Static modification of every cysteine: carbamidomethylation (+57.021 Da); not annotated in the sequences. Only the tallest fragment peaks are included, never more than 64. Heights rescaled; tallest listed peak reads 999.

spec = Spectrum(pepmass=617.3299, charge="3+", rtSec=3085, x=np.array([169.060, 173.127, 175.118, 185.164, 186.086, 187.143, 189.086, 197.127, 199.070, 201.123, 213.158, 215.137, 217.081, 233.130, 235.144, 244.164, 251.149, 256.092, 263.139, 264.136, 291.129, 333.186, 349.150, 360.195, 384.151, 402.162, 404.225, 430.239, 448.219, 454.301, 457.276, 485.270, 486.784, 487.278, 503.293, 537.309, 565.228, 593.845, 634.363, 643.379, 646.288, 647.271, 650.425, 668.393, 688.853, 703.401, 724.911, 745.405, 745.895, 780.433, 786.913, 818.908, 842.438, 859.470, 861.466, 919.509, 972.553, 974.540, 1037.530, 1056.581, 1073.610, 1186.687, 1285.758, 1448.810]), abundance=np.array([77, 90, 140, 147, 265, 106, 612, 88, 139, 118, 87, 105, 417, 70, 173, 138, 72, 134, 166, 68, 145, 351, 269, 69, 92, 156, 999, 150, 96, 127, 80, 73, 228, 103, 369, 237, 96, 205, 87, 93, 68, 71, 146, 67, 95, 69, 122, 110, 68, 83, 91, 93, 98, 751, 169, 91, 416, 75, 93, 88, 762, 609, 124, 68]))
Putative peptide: DTGQYVLTLK[GG]NVAGTR
Probability: 0.99
Other contenders: -
Modified residues: a diglycine remnant of ubiquitin on K10
Chemical formula: C79H132N24O27
Monoisotopic mass: 1848.9694 Da
Intensity explained: 79%
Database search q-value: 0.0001
Protein: Titin (Ttn, A2ASS6)
Residues: 27645-27660
Organism: Mus musculus
Order not shown by the fragments: D1-T2, G3-Q4, K10-N11, G14-T15
Fragment annotation: 175.118 y1, 333.186 y3, 404.225 y4, 503.293 y5, 859.470 y7, 430.239 y7^2, 972.553 y8, 486.784 y8^2, 1073.610 y9, 537.309 y9^2, 1186.687 y10, 593.845 y10^2, 1285.758 y11, 643.379 y11^2, 1448.810 y12, 724.911 y12^2, 217.081 b2, 402.162 b4, 565.228 b5, 842.438 y7-NH3, 1056.581 y9-NH3, 780.433 y13-NH3^2, 199.070 b2-H2O, 256.092 b3-H2O, 384.151 b4-H2O, 646.288 b6-H2O, 647.271 b6-NH3, 189.086 a2, 185.164 int(VL-CO), 186.086 int(GQ), 187.143 int(LT-CO), 197.127 int(LT-H2O), 213.158 int(VL), 215.137 int(LT), 235.144 int(YV-CO), 263.139 int(YV), 349.150 int(GQY), 448.219 int(GQYV), 457.276 int(TLK[GG])

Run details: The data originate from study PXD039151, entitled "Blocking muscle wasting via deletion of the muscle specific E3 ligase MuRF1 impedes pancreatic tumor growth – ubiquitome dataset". The sample is from Mus musculus. Tibialis anterior muscles pooled per group (3-6 mice), proteins extracted and trypsin digested, diGly (K-ε-GG) peptides enriched with the PTMScan Ubiquitin Remnant Motif kit, LC-MS/MS on Orbitrap Fusion Lumos. Conditions of this sample: material: tibialis anterior muscle (pooled); extract: diGly (K-ε-GG) ubiquitin remnant peptide enrichment. Protease for the digest: trypsin. Instrument: Orbitrap Fusion Lumos; fragmentation: HCD.